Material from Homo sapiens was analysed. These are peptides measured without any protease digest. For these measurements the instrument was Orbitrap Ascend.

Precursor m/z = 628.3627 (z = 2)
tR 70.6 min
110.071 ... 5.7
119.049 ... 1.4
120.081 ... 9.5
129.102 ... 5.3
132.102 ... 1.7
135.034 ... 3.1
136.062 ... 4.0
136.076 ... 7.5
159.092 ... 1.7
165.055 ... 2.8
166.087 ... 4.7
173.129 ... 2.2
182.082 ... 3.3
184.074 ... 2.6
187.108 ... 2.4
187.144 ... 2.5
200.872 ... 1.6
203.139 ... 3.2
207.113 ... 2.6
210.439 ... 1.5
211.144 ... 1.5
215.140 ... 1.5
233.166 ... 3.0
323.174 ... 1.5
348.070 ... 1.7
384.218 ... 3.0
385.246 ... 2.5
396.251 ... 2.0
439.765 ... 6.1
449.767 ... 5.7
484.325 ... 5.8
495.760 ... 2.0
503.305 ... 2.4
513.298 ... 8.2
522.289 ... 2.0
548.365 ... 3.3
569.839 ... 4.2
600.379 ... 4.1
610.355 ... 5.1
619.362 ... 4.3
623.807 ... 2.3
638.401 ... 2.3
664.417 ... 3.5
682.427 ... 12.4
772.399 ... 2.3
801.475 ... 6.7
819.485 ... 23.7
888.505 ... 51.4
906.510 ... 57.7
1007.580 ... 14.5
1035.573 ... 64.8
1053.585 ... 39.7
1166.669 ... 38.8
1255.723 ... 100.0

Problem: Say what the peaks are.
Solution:
110.07  imm(H)
120.08  imm(F)
187.14  int LT-CO
203.14  y2
215.14  int LT
484.33  b4
619.36  precursor-H2O 2+
664.42  b6-H2O
682.43  b6
772.40  y7
801.48  b7-H2O
819.49  b7
888.51  b8-H2O
906.51  b8
1035.57  b9-H2O
1053.59  b9
1166.67  b10
1255.72  precursor

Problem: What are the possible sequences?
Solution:
1. RLLTPTHSFLA, 0.99

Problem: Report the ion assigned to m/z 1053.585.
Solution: m/z 1053.585 = b9; the first 9 residues (RLLTPTHSF), charge 1+.

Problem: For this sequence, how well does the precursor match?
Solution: +1.9 ppm, based on a calculated m/z of 628.3615.